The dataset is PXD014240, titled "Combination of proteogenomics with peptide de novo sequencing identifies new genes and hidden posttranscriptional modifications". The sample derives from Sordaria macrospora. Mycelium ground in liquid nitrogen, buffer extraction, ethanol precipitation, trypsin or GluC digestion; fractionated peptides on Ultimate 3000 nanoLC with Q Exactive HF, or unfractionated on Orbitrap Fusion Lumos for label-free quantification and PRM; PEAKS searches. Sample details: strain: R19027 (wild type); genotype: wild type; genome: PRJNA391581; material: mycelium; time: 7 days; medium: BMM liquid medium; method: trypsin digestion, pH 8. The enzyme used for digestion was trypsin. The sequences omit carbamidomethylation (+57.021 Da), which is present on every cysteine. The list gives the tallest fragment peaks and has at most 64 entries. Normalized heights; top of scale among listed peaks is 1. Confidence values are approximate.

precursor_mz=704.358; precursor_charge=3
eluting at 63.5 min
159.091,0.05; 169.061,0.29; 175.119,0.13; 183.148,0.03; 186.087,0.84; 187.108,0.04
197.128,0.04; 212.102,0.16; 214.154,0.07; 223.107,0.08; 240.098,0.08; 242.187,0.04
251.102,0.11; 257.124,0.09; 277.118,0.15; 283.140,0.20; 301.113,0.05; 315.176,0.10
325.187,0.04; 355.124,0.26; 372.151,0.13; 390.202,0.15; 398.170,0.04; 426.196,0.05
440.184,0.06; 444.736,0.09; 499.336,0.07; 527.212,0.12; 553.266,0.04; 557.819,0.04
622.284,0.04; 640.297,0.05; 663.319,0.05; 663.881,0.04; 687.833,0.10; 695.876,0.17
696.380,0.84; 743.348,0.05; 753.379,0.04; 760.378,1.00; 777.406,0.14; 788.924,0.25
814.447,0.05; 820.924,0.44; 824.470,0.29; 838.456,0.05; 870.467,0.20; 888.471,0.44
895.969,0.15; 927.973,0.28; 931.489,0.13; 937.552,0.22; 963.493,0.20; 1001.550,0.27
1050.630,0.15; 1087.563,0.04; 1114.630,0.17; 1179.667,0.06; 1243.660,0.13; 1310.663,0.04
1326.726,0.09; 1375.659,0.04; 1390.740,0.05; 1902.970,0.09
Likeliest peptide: ANADVSYFELLKPNM(ox)INR
Posterior probability: 99%
Modifications: oxidation on M15
Formula: C93H147N25O29S
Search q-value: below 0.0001
Protein match: Major facilitator superfamily (MFS) profile domain-containing protein (SMACR_03597, A0A8S9A611)
Observed mass: 2110.052 Da
Annotated peaks:
b2-NH3+ 169.061
y1+ 175.119
b2+ 186.087
int. VS 187.108
int. PN 212.102
int. SY-CO 223.107
b3-NH3+ 240.098
int. LK 242.187
int. SY 251.102
b3+ 257.124
int. FE 277.118
int. NAD 301.113
b4-NH3+ 355.124
b4+ 372.151
int. FEL 390.202
int. SYF 398.170
int. YFE 440.184
y7++ 444.736
int. SYFE 527.212
int. YFEL 553.266
y9++ 557.819
y5+ 663.319
y11-CH4SO++ 663.881
y11++ 695.876
y6-CH4SO+ 696.380
y6-NH3+ 743.348
y6+ 760.378
y12++ 777.406
y13-CH4SO++ 788.924
y13++ 820.924
y7-CH4SO+ 824.470
y14-CH4SO++ 838.456
y14++ 870.467
y7+ 888.471
y15-CH4SO++ 895.969
y15++ 927.973
y16-CH4SO++ 931.489
y8-CH4SO+ 937.552
y16++ 963.493
y8+ 1001.550
y9+ 1114.630
y10+ 1243.660
y11+ 1390.740